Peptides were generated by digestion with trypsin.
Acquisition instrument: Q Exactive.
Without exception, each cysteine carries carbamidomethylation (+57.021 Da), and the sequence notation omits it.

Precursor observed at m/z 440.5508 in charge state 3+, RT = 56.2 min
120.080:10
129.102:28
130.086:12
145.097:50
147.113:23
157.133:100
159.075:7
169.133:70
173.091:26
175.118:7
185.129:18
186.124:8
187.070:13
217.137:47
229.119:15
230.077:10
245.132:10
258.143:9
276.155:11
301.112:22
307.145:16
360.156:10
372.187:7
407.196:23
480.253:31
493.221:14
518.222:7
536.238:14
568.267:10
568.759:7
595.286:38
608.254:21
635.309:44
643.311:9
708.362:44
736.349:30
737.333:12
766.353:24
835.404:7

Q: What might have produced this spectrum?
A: AIADNVKDWCK (99%)

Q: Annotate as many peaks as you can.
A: 157.133: a2, 736.349: y5, 129.102: y1-18, 147.113: y1, 301.112: internal-ADN, 608.254: y4, 185.129: b2, 307.145: y2, 493.221: y3, 130.086: y1-17, 360.156: y5-17^2+, 568.267: y9^2+, 835.404: y6
Further peaks fit a co-eluting peptide: LMVEMEK, 2+, precursor 440.22. Ions: 245.132: b2, 276.155: y2, 407.196: y3, 536.238: y4, 635.309: y5, 766.353: y6